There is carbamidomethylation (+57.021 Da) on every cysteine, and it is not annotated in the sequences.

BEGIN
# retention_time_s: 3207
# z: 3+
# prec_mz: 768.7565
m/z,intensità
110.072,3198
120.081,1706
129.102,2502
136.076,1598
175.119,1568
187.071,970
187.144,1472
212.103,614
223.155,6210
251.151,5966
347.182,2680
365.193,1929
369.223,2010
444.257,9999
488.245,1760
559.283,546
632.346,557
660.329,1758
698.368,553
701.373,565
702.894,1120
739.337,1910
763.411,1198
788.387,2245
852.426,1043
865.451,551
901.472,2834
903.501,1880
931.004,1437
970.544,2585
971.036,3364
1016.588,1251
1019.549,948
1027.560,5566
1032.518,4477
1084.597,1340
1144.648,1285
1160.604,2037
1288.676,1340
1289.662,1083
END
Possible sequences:
1) HINPVAASLIQKMLQTDPTAR [99%]
PTMs: none; Elemental formula: C100H170N30O30S; Calculated monoisotopic mass: 2303.2420 Da; Precursor error: +2.5 ppm; Explained intensity: 71%; Species: Homo sapiens; Measured neutral mass: 2303.248 Da
Peak annotations:
mz,ion
444.26,y4
223.16,a2
251.15,b2
1027.56,y19^2
1032.52,y9
110.07,Imm-H
901.47,y8
347.18,b3-18
970.54,y18^2
788.39,y7
1160.60,y10
365.19,b3
903.50,b9
660.33,y6
175.12,y1
931.00,b17^2
1288.68,y11
1144.65,b11
1016.59,b10
212.10,int(NP)
701.37,y12^2
632.35,b6
559.28,y5

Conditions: The sample was prepared from Homo sapiens. Digest: trypsin. The fragmentation method was HCD.